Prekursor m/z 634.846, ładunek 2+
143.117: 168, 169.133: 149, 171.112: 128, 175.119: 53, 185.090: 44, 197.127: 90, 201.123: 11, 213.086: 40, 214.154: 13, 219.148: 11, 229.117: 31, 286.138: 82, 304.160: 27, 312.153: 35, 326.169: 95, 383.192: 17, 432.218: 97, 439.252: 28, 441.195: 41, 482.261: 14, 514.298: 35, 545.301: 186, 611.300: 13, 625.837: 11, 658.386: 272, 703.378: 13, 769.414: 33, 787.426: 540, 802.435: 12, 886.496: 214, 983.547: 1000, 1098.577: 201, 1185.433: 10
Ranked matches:
- GLDPVEILQER | 99%
Mods: none | Molecular formula: C55H93N15O19 | Share of listed intensity explained: 97% | Bonds covered: 9 of 10 | Neutral mass: 1267.677 Da
Peak assignments: a2 = 143.117, int(PV-CO) = 169.133, b2 = 171.112, y1 = 175.119, int(DP-CO) = 185.090, int(PV) = 197.127, int(LD-CO) = 201.123, int(DP) = 213.086, int(LD) = 229.117, b3 = 286.138, y2 = 304.160, int(DPV) = 312.153, int(LDP) = 326.169, b4 = 383.192, y3 = 432.218, int(PVEI) = 439.252, int(DPVE) = 441.195, b5 = 482.261, y4 = 545.301, b6 = 611.300, prec-H2O(2+) = 625.837, y5 = 658.386, y6-H2O = 769.414, y6 = 787.426, y7 = 886.496, y8 = 983.547, y9 = 1098.577

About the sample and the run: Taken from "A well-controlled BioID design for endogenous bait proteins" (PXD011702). Sample from Homo sapiens. The sample was digested using trypsin. What were the spectra measured on? Q Exactive. Fragment m/z values are singly charged equivalents where a charge could be assigned, and as recorded otherwise.